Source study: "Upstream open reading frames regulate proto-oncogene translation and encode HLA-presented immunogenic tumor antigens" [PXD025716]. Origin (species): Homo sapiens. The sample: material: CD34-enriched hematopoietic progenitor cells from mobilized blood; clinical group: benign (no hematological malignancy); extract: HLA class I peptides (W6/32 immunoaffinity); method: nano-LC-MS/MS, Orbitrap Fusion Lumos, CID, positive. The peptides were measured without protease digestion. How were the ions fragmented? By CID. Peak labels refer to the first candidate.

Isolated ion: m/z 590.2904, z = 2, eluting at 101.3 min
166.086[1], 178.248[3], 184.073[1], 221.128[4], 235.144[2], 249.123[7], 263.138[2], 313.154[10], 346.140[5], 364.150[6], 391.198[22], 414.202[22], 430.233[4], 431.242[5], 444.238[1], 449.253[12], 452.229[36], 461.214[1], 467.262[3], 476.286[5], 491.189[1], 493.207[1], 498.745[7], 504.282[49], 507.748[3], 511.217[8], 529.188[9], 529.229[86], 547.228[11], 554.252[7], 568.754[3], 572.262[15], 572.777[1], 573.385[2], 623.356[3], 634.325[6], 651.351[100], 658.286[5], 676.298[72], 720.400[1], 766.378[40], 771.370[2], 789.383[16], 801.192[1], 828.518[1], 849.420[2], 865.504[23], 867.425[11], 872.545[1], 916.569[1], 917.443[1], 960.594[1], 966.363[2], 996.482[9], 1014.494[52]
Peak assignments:
ion	m/z
y_1 +F	166.086
y_2 +F	313.154
y_3 +T	414.202
y_4 +D	529.229
y_5 +F	676.298
y_6 +I	789.383
y_7 +Q	917.443
b_2 +VY	263.138
b_3 +Q	391.198
b_4 +I	504.282
b_5 +F	651.351
b_6 +D	766.378
b_7 +T	867.425
b_8 +F	1014.494
y_4-H2O	511.217
y_5-H2O	658.286
y_6-H2O	771.370
b_5-NH3	634.325
b_7-H2O	849.420
b_8-H2O	996.482
a_2	235.144
a_4	476.286
a_5	623.356
int(TF-CO)	221.128
int(TF)	249.123
int(FDT-H2O)	346.140
int(FDT)	364.150
Peptide call: VYQIFDTFF, almost certain
Formula: C60H78N10O15 | Calculated mass: 1178.5648 Da | Mass error: +1.2 ppm | Protein match: DNA (cytosine-5)-methyltransferase 1 (DNMT1, P26358) | Precursor neutral mass: 1178.566 Da | Order not fixed by the main ion series: V1-Y2